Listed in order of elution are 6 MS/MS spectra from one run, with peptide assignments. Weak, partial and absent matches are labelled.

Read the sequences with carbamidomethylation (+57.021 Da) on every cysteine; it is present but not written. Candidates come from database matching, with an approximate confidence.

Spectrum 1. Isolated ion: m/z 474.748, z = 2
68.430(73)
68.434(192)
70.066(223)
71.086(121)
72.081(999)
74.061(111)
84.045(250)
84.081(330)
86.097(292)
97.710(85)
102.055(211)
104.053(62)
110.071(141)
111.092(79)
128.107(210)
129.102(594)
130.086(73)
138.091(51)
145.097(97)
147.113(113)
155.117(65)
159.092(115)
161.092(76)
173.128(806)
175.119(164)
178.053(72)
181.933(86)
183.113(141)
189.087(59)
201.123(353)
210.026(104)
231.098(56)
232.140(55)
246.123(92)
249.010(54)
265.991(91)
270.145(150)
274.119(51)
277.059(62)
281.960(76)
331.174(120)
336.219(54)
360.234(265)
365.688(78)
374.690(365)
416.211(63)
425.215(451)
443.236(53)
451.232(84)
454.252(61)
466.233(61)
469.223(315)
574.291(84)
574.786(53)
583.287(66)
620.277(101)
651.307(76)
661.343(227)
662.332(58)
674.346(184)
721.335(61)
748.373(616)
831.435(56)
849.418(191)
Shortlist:
1. VTSWDGRK, 80%
Labelled peaks:
- 147.113: y1 +K
- 360.234: y3 +GR
- 661.343: y5 +WD
- 331.174: y5(2+)
- 748.373: y6 +S
- 374.690: y6(2+)
- 849.418: y7 +T
- 425.215: y7(2+)
- 201.123: b2 +VT
- 129.102: y1-18
- 130.086: y1-17
- 365.688: y6-18(2+)
- 416.211: y7-18(2+)
- 183.113: b2-18
- 270.145: b3-18
- 173.128: a2
- 466.233: precursor-17(2+)
- 161.092: int TS-28
- 189.087: int TS
- 246.123: int SW-28
- 274.119: int SW
- 72.081: Imm-V
- 74.061: Imm-T
- 84.081: Imm-K-17
- 159.092: Imm-W

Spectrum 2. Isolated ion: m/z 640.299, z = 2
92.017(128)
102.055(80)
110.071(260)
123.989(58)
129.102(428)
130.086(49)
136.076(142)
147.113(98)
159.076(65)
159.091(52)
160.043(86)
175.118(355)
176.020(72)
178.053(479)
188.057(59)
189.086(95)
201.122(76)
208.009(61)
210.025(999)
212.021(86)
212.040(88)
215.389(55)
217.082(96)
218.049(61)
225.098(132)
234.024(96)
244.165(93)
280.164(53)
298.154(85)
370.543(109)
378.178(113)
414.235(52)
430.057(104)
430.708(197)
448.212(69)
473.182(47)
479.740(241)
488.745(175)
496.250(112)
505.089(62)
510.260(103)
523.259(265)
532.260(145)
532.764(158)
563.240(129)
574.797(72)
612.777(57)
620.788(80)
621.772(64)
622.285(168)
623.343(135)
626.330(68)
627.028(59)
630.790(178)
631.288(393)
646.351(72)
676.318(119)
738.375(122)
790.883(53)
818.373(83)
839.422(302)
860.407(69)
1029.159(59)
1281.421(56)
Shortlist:
1. SESHTDLTFSR, 95%
Labelled peaks:
- 175.118: y1 +R
- 510.260: y4 +TFS
- 623.343: y5 +L
- 738.375: y6 +D
- 839.422: y7 +T
- 488.745: y8(2+) +H
- 532.260: y9(2+) +S
- 217.082: b2 +SE
- 479.740: y8-18(2+)
- 523.259: y9-18(2+)
- 189.086: a2
- 631.288: precursor-18(2+)
- 102.055: Imm-E
- 110.071: Imm-H
- 532.764: y9(2+) iso1

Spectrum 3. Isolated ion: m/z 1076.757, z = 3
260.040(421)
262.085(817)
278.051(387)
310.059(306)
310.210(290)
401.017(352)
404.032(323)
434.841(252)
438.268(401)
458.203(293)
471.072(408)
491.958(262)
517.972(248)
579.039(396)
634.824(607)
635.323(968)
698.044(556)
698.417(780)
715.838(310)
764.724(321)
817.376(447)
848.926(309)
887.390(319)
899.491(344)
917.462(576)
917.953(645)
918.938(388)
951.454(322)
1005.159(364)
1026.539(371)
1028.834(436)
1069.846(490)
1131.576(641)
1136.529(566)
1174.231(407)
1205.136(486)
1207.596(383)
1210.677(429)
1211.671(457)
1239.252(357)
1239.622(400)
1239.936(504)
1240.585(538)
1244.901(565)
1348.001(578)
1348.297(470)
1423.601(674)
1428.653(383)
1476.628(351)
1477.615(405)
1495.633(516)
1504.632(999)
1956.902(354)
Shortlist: unknown

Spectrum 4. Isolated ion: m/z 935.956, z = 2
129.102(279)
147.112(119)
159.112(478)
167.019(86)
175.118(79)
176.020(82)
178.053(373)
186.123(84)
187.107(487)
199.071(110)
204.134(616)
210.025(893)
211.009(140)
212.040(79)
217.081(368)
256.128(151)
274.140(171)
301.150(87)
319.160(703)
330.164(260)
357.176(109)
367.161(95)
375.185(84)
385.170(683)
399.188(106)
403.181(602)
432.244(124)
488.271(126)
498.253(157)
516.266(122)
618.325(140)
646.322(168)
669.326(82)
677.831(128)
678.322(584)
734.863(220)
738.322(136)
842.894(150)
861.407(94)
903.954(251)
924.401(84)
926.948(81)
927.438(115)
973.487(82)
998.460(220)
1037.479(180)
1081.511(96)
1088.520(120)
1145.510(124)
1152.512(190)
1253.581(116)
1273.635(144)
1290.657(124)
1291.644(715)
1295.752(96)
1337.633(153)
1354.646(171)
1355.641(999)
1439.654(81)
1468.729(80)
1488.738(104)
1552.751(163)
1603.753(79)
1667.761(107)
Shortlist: unidentified

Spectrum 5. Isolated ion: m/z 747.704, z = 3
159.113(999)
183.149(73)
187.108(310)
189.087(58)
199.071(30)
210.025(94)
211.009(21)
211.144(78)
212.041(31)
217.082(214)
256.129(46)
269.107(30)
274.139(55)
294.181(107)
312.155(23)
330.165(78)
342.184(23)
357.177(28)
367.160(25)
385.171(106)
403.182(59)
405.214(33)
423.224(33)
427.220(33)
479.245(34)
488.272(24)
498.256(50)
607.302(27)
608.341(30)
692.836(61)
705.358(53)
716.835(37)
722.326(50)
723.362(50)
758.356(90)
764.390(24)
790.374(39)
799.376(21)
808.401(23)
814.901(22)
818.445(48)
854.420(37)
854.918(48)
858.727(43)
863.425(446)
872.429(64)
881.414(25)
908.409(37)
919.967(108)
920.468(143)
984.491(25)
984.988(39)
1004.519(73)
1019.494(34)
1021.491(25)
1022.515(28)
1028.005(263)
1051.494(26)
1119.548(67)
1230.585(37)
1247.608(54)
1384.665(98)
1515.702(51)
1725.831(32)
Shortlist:
1. VSLESQNVGPSTDRDHSGISR, 40%
Labelled peaks:
- 1230.585: y11
- 1384.665: y13 +GP
- 692.836: y13(2+)
- 799.376: y15(2+) +NV
- 1725.831: y16 +Q
- 863.425: y16(2+)
- 1028.005: y19(2+) +LES
- 187.108: b2 +VS
- 758.356: b7
- 790.374: y15-18(2+)
- 854.420: y16-18(2+)
- 854.918: y16-17(2+)
- 1019.494: y19-17(2+)
- 498.256: b5-18
- 159.113: a2
- 189.087: int ST
- 199.071: int ES-18
- 217.082: int ES
- 312.155: int SLE-18
- 330.165: int SLE

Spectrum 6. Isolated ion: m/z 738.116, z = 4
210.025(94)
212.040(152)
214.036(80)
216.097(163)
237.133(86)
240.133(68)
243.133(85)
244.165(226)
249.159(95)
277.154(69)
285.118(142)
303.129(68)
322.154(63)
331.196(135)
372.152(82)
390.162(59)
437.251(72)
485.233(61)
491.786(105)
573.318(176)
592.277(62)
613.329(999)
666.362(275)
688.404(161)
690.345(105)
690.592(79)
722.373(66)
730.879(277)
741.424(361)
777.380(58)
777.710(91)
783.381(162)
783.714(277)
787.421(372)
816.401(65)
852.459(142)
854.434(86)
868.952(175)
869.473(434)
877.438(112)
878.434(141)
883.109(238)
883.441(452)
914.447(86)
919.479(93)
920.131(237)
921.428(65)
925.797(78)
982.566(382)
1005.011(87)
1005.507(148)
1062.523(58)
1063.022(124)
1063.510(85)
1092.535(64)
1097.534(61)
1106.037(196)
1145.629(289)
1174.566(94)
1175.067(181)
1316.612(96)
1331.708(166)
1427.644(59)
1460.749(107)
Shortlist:
1. SSQSIVHSNGNTYLEWYLQKPGQSPK selected as M+1, 90%
Labelled peaks:
- 244.165: y2 +PK
- 331.196: y3 +S
- 613.329: y6 +PGQ
- 741.424: y7 +K
- 982.566: y9 +LQ
- 491.786: y9(2+)
- 1145.629: y10 +Y
- 573.318: y10(2+)
- 1331.708: y11 +W
- 666.362: y11(2+)
- 1460.749: y12 +E
- 730.879: y12(2+)
- 787.421: y13(2+) +L
- 868.952: y14(2+) +Y
- 919.479: y15(2+) +T
- 1005.011: y17(2+) +GN
- 303.129: b3 +SSQ
- 390.162: b4 +S
- 852.459: y8-17
- 285.118: b3-18
- 372.152: b4-18
- 485.233: b5-18
- 216.097: int SQ
- 237.133: int VH
- 243.133: int LE
- 249.159: int YL-28
- 277.154: int YL
- 437.251: int SIVH
- 592.277: int YLEW
- 1005.507: y17(2+) iso1

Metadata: The study's record names Homo sapiens and Mus musculus. Digestion protease: trypsin. Spectra were acquired on Q Exactive.